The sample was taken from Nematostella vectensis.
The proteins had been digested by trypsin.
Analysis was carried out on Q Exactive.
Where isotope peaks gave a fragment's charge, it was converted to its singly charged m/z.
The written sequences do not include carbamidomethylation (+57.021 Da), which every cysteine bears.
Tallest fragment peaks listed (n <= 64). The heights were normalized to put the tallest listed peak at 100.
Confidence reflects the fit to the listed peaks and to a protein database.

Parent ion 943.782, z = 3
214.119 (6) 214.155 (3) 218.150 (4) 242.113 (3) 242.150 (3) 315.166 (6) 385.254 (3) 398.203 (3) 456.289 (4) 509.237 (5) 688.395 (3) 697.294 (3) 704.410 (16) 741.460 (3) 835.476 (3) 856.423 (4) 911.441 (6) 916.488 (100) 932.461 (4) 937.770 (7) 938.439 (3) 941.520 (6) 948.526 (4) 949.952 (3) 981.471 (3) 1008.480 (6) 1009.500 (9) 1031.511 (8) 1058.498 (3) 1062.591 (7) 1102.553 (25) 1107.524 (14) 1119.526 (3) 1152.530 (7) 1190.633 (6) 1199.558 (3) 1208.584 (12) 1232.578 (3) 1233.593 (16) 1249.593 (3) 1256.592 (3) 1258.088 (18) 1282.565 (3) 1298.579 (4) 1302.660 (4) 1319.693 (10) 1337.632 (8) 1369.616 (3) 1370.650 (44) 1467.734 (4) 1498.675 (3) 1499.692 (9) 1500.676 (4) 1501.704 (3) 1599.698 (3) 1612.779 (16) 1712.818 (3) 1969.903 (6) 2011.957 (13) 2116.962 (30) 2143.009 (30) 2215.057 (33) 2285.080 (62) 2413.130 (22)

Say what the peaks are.
385.254  y3
456.289  y4
704.410  y6
916.488  y8
1031.511  y9
1102.553  y10
1233.593  y11
1370.650  y12
1499.692  y13
1612.779  y14
856.423  y15^2
2011.957  y17
2143.009  y18
1107.524  y19^2
2285.080  y20
1258.088  y22^2
214.119  b3
315.166  b4
398.203  b5-18
1199.558  b12-18
937.770  parent-18^3

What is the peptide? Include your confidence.
GVGTTEAAMNWVLEHMADPDFTAPLR (confidence 99%)

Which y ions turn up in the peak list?
y3, y4, y6, y8, y9, y10, y11, y12, y13, y14, y15, y17, y18, y19, y20 and y22.

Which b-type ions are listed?
b3 and b4.

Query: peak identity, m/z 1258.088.
Ion: y22^2. m/z: 1258.088. Corresponds to the last 22 residues (TEAAMNWVLEHMADPDFTAPLR), charge 2+.

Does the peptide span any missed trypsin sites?
Missed cleavages: none.